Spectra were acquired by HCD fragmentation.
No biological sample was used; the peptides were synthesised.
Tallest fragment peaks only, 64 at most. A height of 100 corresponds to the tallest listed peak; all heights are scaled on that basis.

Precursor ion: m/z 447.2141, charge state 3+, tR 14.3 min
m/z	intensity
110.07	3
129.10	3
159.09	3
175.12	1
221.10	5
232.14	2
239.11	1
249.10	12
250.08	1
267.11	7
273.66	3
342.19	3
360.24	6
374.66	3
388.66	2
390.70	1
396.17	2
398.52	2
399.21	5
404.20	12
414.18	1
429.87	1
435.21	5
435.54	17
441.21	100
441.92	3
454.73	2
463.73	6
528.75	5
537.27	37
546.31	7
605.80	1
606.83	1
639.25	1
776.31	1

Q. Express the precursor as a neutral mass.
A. Evaluating 3 × (m/z − 1.00728) gives 1338.620 Da.

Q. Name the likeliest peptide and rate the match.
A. EHFENHWKGR
Estimated confidence: almost certain, 99%
Other candidates: -

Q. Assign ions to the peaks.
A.
immonium H	110.07
immonium W	159.09
y1	175.12
y2	232.14
a2	239.11
b2-H2O	249.10
b2	267.11
y4++	273.66
y5++	342.19
y3	360.24
b6-H2O++	388.66
y6-NH3++	390.70
b3-H2O	396.17
y6++	399.21
y9+++	404.20
b3	414.18
precursor-H2O+++	441.21
y7-H2O++	454.73
y7++	463.73
y8-NH3++	528.75
y8++	537.27
y4	546.31
y9++	605.80
b5-H2O	639.25
b6-H2O	776.31